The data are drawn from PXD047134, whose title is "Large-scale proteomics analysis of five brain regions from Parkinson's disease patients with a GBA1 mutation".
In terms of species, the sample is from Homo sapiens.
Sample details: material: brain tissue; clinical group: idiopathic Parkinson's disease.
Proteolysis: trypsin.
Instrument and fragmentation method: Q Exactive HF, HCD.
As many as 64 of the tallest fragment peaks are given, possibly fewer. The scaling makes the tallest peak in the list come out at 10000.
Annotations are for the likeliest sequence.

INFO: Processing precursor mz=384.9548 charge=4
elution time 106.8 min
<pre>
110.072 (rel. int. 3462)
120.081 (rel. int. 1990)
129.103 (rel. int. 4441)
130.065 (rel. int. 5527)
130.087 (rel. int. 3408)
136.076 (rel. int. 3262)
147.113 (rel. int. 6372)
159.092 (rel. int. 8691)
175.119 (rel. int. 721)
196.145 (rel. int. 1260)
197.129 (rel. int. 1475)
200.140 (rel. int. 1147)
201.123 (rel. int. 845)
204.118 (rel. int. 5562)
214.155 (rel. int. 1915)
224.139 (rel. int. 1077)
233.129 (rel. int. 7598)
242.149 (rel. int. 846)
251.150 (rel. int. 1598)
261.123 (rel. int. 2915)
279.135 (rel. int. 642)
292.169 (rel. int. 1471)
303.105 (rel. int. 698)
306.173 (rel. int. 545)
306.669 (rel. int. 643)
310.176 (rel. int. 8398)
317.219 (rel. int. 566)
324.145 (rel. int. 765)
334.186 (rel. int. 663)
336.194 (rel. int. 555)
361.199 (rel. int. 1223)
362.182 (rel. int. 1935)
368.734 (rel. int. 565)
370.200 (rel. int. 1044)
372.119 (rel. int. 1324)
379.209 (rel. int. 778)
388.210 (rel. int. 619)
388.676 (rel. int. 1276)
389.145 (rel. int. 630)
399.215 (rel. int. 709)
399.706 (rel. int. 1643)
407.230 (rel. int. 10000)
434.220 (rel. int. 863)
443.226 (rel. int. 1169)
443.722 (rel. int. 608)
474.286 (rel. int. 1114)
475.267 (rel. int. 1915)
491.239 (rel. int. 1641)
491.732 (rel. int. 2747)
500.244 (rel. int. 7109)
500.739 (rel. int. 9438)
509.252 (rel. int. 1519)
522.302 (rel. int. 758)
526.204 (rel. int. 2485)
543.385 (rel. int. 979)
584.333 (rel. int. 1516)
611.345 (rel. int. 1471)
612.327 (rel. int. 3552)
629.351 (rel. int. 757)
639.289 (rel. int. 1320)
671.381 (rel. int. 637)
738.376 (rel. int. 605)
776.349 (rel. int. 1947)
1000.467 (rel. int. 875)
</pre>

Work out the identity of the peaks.
  147.113 y1
  310.176 y2
  407.230 y3
  204.118 y3^2
  242.149 b2
  379.209 b3
  629.351 b5
  509.252 b8^2
  129.103 y1-18
  130.087 y1-17
  224.139 b2-18
  361.199 b3-18
  362.182 b3-17
  474.286 b4-18
  475.267 b4-17
  611.345 b5-18
  612.327 b5-17
  306.173 b5-18^2
  306.669 b5-17^2
  399.215 b6-18^2
  399.706 b6-17^2
  443.226 b7-17^2
  1000.467 b8-17
  500.244 b8-18^2
  500.739 b8-17^2
  214.155 a2
  233.129 internal-PY-28
  251.150 internal-LH
  261.123 internal-PY
  324.145 internal-HW
  388.210 internal-HLH
  389.145 internal-WSD
  526.204 internal-HWSD
  110.072 imm. H
  136.076 imm. Y
  159.092 imm. W

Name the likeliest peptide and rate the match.
QLHLHWSDLPYK (prob. 99%)

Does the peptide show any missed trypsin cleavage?
No missed cleavages.

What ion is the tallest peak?
That peak, m/z 407.230, is y3: the last 3 residues (PYK), charge 1+.